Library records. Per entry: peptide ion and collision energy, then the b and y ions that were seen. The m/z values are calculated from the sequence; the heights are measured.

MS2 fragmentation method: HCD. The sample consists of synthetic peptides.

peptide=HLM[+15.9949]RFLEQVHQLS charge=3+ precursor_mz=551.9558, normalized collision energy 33
m=106.050 h=8 <y1>
m=110.071 h=100 <H immonium>
m=219.134 h=8 <y2>
m=251.150 h=16 <b2>
m=277.647 h=2 <b4++>
m=347.193 h=4 <y3>
m=351.181 h=1 <b5++>
m=407.723 h=3 <b6++>
m=472.245 h=6 <b7++>
m=484.251 h=4 <y4>
m=536.274 h=56 <b8++>
m=585.808 h=49 <b9++>
m=654.338 h=42 <b10++>
m=701.355 h=2 <b5>
m=702.359 h=3 <y11++>
m=718.367 h=13 <b11++>
m=758.901 h=3 <y12++>
m=814.439 h=2 <b6>
m=840.421 h=2 <y7>
m=943.482 h=2 <b7>
m=1071.540 h=5 <b8>
m=1170.609 h=18 <b9>

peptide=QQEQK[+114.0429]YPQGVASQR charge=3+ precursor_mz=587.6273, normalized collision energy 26
m=175.119 h=1 <y1>
m=257.124 h=5 <b2>
m=373.201 h=1 <y7++>
m=378.685 h=1 <b5++>
m=386.167 h=4 <b3>
m=390.210 h=7 <y3>
m=421.728 h=100 <y8++>
m=460.217 h=5 <b6++>
m=461.247 h=27 <y4>
m=503.259 h=16 <y9++>
m=508.743 h=3 <b7++>
m=514.226 h=5 <b4>
m=560.315 h=9 <y5>
m=572.773 h=4 <b8++>
m=601.283 h=1 <b9++>
m=617.337 h=59 <y6>
m=624.328 h=5 <y10++>
m=650.818 h=1 <b10++>
m=688.357 h=4 <y11++>
m=745.395 h=15 <y7>
m=752.879 h=6 <y12++>
m=756.363 h=3 <b5>
m=842.448 h=59 <y8>
m=919.427 h=9 <b6>
m=1005.511 h=3 <y9>

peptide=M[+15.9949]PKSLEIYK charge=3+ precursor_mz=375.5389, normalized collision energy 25
m=147.113 h=54 <y1>
m=212.134 h=15 <y3++>
m=310.176 h=100 <y2>
m=351.678 h=8 <b6++>
m=373.190 h=4 <b3>
m=423.260 h=77 <y3>
m=440.761 h=6 <y7++>
m=460.222 h=12 <b4>
m=489.287 h=46 <y8++>
m=552.303 h=50 <y4>
m=573.307 h=13 <b5>
m=665.387 h=6 <y5>
m=702.349 h=19 <b6>
m=752.419 h=21 <y6>
m=815.433 h=4 <b7>
m=880.514 h=4 <y7>

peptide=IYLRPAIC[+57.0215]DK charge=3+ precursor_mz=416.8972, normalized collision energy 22
m=147.113 h=3 <y1>
m=262.140 h=1 <y2>
m=277.155 h=5 <b2>
m=422.170 h=2 <y3>
m=430.226 h=2 <y7++>
m=486.768 h=78 <y8++>
m=568.300 h=100 <y9++>
m=703.344 h=2 <y6>
m=714.430 h=1 <b6>

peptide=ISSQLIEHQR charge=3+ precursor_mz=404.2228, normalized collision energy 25
m=175.119 h=4 <y1>
m=201.123 h=9 <b2>
m=220.622 h=1 <y3++>
m=303.178 h=7 <y2>
m=341.685 h=3 <y5++>
m=398.227 h=9 <y6++>
m=416.214 h=10 <b4>
m=440.236 h=14 <y3>
m=454.745 h=1 <b8++>
m=462.257 h=7 <y7++>
m=505.773 h=35 <y8++>
m=529.298 h=3 <b5>
m=549.289 h=100 <y9++>
m=569.279 h=33 <y4>
m=682.363 h=30 <y5>
m=795.447 h=22 <y6>
m=923.506 h=2 <y7>

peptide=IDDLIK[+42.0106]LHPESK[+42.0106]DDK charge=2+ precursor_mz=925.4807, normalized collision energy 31
m=147.113 h=8 <y1>
m=229.118 h=8 <b2>
m=262.140 h=16 <y2>
m=344.145 h=61 <b3>
m=377.167 h=4 <y3>
m=457.229 h=33 <b4>
m=547.272 h=3 <y4>
m=570.313 h=9 <b5>
m=634.304 h=16 <y5>
m=640.828 h=10 <y10++>
m=697.370 h=8 <y11++>
m=740.419 h=16 <b6>
m=753.912 h=8 <y12++>
m=763.347 h=9 <y6>
m=811.425 h=9 <y13++>
m=853.503 h=3 <b7>
m=860.400 h=100 <y7>
m=868.939 h=3 <y14++>
m=990.562 h=14 <b8>
m=997.458 h=47 <y8>
m=1110.543 h=27 <y9>
m=1216.657 h=2 <b10>
m=1280.648 h=40 <y10>
m=1393.732 h=12 <y11>
m=1588.822 h=6 <b13>